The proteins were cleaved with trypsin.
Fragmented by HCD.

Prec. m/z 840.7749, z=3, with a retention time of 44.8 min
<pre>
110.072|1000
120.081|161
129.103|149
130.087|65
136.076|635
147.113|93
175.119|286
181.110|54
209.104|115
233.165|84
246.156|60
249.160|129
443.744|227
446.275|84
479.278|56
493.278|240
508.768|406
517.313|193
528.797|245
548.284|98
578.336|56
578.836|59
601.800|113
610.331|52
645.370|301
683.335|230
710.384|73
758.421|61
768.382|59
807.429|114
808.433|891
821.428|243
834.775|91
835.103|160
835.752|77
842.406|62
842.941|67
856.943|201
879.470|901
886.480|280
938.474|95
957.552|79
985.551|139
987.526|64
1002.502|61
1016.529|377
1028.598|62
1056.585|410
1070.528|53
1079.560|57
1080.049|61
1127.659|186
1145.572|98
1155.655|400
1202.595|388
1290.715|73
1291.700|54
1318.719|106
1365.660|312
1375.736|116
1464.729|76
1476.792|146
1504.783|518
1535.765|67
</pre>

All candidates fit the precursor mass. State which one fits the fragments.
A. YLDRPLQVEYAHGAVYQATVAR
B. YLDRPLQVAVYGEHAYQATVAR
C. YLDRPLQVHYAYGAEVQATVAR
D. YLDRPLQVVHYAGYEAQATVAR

Answer: B
Matched ions (b and y): 17 for A, 34 for B, 15 for C and 15 for D.

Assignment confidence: 99%
Explained peaks:
175.12	y1
246.16	y2
446.28	y4
517.31	y5
645.37	y6
808.43	y7
879.47	y8
1016.53	y9
508.77	y9++
1145.57	y10
1202.60	y11
601.80	y11++
1365.66	y12
683.34	y12++
1464.73	y13
1535.77	y14
768.38	y14++
710.38	y19+++
548.28	b4
758.42	b6
886.48	b7
443.74	b7++
985.55	b8
493.28	b8++
1056.59	b9
528.80	b9++
1155.66	b10
578.34	b10++
1318.72	b11
1375.74	b12
1504.78	b13
821.43	b14++
856.94	b15++
938.47	b16++
1002.50	b17++
249.16	a2
957.55	a8
1028.60	a9
1127.66	a10
1476.79	a13
834.78	parent-H2O+++
835.10	parent-NH3+++
181.11	int(HA-CO)
209.10	int(HA)
110.07	immonium H
136.08	immonium Y
578.84	b10++ 13C